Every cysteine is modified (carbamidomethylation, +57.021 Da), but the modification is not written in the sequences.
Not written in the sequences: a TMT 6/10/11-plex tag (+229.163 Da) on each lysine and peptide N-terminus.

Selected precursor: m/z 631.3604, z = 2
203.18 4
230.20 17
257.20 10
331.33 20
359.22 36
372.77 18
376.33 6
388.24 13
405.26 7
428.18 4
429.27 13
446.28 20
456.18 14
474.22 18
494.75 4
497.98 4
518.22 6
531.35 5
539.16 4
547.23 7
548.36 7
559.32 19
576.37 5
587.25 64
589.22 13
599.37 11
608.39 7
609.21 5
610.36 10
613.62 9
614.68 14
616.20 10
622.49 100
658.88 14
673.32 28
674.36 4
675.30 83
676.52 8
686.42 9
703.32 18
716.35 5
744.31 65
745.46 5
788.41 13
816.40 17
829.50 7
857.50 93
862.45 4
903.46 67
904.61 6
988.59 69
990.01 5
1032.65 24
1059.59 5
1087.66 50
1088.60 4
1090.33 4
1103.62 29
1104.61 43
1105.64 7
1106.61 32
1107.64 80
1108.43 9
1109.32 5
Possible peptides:
  ESLNAIMVR: 99%
Molecular formula: C51[13C]4H97N14[15N]O16S
Backbone bonds with an ion: 8 of 8
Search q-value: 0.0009
Protein match: Ribonuclease TUDOR 1 (PAPYR_394, A0ABQ8UVL2)
Residues: 847-855
Protein's organism: Paratrimastix pyriformis
Peptide ends: one end was not made by the enzyme
Fragment annotation:
622.49 precursor-H2O²⁺
857.50 b(6)
988.59 b(7)
903.46 y(8)
744.31 b(5)
1087.66 b(8)
359.22 b(1)
673.32 b(4)
331.33 a(1)
446.28 b(2)
559.32 b(3)
703.32 y(6)
816.40 y(7)
388.24 y(3)-NH3
589.22 y(5)
257.20 y(2)-NH3
686.42 y(6)-NH3
829.50 a(6)
405.26 y(3)
518.22 y(4)
904.61 y(8) 13C
531.35 a(3)
1059.59 a(8)
716.35 a(5)
745.46 b(5) 13C
1088.60 b(8) 13C
428.18 b(2)-H2O
674.36 b(4) 13C

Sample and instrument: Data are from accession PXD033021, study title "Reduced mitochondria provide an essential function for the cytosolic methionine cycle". Organism of origin: Paratrimastix pyriformis. Recorded for this sample: material: cells; tmt channels: differential centrifugation subcellular fractions (LOPIT). The digest was prepared with trypsin. Which instrument and fragmentation? Orbitrap Fusion and CID. The fragment scans are low resolution (about ±0.5 m/z).